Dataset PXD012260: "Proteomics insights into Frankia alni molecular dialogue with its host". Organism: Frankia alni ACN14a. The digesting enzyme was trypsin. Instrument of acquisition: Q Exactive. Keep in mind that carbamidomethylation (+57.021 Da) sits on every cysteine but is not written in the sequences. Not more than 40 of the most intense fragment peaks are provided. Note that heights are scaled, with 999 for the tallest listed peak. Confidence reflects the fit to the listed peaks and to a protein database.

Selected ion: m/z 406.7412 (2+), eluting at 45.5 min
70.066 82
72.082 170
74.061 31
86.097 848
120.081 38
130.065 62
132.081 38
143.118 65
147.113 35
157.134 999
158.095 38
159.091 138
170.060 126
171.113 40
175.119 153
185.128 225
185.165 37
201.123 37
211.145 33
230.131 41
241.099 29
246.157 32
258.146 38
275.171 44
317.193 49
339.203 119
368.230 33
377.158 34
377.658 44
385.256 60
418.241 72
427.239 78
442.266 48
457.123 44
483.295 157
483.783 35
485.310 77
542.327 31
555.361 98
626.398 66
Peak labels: 175.119 -> y1 +R; 385.256 -> y3 +PL; 555.361 -> y5 +GL; 626.398 -> y6 +A; 158.095 -> y1-17; 368.230 -> y3-17; 230.131 -> a2; 339.203 -> internal-AGLP; 70.066 -> immonium P; 86.097 -> immonium L/I; 159.091 -> immonium W
Proposed sequence: WAGLPLR (prob. 80%); WAGIPLR (prob. 15%)